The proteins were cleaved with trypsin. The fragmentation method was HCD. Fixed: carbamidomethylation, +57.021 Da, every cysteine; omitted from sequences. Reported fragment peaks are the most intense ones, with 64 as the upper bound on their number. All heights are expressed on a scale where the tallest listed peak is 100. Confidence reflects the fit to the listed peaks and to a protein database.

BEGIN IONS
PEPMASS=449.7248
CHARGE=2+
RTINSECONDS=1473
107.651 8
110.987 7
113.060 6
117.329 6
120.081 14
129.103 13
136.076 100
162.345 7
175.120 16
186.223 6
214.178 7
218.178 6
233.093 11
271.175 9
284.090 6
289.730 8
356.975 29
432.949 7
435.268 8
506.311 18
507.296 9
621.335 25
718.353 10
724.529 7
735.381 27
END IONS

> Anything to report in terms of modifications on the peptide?
No.

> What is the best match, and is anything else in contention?
YNDAFIR, probability 99%

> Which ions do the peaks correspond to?
120.081 immonium F, 136.076 immonium Y, 175.120 y1+, 271.175 y2-NH3+, 435.268 y3+, 506.311 y4+, 621.335 y5+, 718.353 y6-NH3+, 735.381 y6+

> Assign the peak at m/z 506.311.
For m/z 506.311, the assignment is y4+: the last 4 residues (AFIR), charge 1+.

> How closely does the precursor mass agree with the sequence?
Referenced to the computed m/z of 449.7245, the error is +0.6 ppm.